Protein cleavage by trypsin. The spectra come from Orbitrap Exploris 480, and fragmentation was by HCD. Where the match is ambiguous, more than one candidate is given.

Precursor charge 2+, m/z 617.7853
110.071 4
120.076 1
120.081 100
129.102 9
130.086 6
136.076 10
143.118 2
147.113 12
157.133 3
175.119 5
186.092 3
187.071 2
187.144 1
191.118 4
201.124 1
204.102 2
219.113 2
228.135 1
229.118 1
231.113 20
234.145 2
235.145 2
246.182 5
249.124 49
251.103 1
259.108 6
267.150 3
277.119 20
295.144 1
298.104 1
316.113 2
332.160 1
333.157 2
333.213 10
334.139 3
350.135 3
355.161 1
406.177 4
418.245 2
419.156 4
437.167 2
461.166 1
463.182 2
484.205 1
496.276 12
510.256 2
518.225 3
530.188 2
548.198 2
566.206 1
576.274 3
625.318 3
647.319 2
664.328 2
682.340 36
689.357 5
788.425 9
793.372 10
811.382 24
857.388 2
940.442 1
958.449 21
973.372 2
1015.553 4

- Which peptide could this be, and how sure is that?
  EFFEGEYSVK
Confidence: 99%

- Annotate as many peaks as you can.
  y1 = 147.113; y2 = 246.182; y3 = 333.213; y4 = 496.276; y5 = 625.318; y6 = 682.340; y7 = 811.382; y8 = 958.449; b2 = 277.119; y1-18 = 129.102; y1-17 = 130.086; y6-18 = 664.328; y6-17^2 = 333.157; y7-18 = 793.372; y8-18 = 940.442; b2-18 = 259.108; b3-18 = 406.177; a2 = 249.124; internal EG = 187.071; internal YS = 251.103; internal FF-28 = 267.150; internal FF = 295.144; internal EGE-18 = 298.104; internal EGE = 316.113; internal FEG = 334.139; internal GEY = 350.135; internal GEYS = 437.167; internal FEGE = 463.182; Imm-F = 120.081; Imm-Y = 136.076

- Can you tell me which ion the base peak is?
  The ion Imm-F accounts for m/z 120.081: the immonium ion of phenylalanine.

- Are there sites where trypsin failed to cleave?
  No site was missed.

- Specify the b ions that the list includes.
  b2.